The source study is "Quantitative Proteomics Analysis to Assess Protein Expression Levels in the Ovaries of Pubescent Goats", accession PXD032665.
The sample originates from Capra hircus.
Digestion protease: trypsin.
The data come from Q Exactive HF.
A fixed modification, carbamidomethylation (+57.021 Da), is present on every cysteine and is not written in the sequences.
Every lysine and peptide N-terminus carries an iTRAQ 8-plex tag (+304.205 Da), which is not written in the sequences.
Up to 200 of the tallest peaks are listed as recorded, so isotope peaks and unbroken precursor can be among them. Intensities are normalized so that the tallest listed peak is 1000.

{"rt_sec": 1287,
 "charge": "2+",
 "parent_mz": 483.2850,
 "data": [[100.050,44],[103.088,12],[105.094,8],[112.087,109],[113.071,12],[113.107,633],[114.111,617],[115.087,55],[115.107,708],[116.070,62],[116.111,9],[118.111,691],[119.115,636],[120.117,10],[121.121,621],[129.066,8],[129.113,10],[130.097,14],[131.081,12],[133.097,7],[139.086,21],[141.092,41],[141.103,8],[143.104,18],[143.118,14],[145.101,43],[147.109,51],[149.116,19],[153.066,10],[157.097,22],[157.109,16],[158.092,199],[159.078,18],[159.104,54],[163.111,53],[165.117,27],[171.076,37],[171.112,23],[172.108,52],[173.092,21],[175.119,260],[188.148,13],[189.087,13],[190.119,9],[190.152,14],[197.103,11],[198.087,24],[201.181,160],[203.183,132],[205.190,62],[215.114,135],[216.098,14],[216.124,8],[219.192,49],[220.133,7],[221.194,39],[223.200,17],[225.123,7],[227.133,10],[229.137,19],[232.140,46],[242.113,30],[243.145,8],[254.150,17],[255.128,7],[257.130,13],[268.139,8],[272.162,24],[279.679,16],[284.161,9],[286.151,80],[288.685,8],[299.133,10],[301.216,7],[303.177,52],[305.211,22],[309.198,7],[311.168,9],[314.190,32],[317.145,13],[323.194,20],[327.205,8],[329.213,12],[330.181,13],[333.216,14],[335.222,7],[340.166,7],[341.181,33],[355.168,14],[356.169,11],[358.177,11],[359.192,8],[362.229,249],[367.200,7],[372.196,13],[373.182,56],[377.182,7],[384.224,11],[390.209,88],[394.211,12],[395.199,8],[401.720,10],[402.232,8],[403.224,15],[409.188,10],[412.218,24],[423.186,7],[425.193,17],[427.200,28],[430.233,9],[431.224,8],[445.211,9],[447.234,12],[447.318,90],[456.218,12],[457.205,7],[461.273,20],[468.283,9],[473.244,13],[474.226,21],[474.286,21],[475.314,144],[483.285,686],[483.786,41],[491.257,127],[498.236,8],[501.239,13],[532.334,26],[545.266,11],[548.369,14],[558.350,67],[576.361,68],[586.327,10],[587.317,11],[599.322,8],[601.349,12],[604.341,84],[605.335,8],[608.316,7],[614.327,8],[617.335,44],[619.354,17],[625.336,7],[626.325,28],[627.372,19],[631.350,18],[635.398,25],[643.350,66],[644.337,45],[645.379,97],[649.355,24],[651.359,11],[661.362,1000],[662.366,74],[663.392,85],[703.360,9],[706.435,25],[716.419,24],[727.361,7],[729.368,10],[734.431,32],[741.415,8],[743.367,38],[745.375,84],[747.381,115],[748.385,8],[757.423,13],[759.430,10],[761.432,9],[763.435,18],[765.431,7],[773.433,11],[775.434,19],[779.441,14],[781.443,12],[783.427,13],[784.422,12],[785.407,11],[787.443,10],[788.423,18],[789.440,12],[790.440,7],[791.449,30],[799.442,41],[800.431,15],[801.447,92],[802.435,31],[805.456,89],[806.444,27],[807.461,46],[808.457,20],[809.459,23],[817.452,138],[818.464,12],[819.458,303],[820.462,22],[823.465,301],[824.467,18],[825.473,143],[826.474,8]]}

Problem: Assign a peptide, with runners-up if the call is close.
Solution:
* GLTSAGR, 0.99

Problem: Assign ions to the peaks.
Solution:
- imm(R-NH3), 112.087
- reporter, 113.107
- reporter, 114.111
- reporter, 115.107
- reporter, 116.111
- reporter, 118.111
- reporter, 119.115
- reporter, 120.117
- reporter, 121.121
- imm(R), 129.113
- y1-H2O, 157.109
- y1-NH3, 158.092
- y1, 175.119
- int(SAG-H2O), 198.087
- y2-NH3, 215.114
- int(SAG), 216.098
- y2, 232.140
- y3-NH3, 286.151
- y3, 303.177
- intact tag, 305.211
- int(TSAG), 317.145
- b1, 362.229
- y4-H2O, 372.196
- y4-NH3, 373.182
- y4, 390.209
- a2, 447.318
- y5-H2O, 473.244
- y5-NH3, 474.226
- parent-H2O++, 474.286
- b2, 475.314
- parent++, 483.285
- parent++ iso1, 483.786
- y5, 491.257
- a3, 548.369
- b3-H2O, 558.350
- b3, 576.361
- y6-H2O, 586.327
- y6-NH3, 587.317
- y6, 604.341
- a4, 635.398
- b4-H2O, 645.379
- b4, 663.392
- a5, 706.435
- b5-H2O, 716.419
- b5, 734.431
- b6-H2O, 773.433
- b6, 791.449